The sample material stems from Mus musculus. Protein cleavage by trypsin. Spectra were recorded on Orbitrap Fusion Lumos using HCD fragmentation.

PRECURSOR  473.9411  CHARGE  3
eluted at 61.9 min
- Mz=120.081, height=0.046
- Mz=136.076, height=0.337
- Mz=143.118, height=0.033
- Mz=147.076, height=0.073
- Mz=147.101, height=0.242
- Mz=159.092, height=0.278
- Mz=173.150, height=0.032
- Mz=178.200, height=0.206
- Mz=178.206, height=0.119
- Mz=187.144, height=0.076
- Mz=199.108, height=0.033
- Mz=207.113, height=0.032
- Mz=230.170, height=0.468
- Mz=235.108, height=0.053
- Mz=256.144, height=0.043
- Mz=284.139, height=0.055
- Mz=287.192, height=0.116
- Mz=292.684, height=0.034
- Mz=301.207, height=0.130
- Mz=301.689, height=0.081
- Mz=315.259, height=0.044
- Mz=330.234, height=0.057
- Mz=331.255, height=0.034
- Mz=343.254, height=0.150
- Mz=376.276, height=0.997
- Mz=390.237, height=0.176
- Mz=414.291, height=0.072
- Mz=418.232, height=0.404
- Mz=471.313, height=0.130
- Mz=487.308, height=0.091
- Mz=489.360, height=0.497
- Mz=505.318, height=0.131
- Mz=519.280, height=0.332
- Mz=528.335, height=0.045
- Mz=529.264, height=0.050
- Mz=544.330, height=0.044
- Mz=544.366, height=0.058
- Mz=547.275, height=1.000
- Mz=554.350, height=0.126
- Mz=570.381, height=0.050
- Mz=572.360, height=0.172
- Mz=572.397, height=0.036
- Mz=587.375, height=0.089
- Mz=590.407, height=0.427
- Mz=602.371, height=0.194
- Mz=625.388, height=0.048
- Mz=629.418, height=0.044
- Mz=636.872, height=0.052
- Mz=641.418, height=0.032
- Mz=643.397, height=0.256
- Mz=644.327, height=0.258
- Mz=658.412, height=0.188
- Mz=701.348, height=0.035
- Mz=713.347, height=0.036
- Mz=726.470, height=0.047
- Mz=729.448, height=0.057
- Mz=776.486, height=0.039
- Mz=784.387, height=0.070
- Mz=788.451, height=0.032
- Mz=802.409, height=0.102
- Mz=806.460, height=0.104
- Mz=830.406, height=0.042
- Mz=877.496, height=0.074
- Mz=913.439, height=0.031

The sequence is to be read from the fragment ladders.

Precursor m/z = 473.9411, charge = 3+, neutral mass = 1418.801 Da.

y fragments, read from the C-terminus, starting with one water and one proton (19.018):
y1 376.276: +357.258 = K(+229.16)
y2 489.360: +113.084 = L/I
y3 590.407: +101.047 = T
y4 776.486: +186.079 = W
End of the y ladder to MH+: 643.32 = a gap that this step does not resolve

b series from the N-terminal end, starting value H+ (1.007):
b1 287.192: +286.185 = G with the terminal +229.16
b2 418.232: +131.040 = M
b3 547.275: +129.043 = E
b4 644.327: +97.052 = P
b5 830.406: +186.079 = W
Delta (MH+ - H2O - last b): 571.39 = a gap that this step does not resolve

The peptide comes out as (tmt)-GMEPWTLK(tmt), calculated mass 1418.800 Da. Note that the steps do not separate L from I.

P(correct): 99%
Assignments:
- y(1), 376.276
- y(2), 489.360
- y(3), 590.407
- y(4), 776.486
- b(1), 287.192
- b(2), 418.232
- b(3), 547.275
- b(4), 644.327
- b(5), 830.406
- y(3)-18, 572.397
- b(3)-18, 529.264
- b(6)-18, 913.439
- a(2), 390.237
- a(3), 519.280
- a(5), 802.409
- int(PW-28), 256.144
- int(PW), 284.139
- W immonium, 159.092
- tag ion, 230.170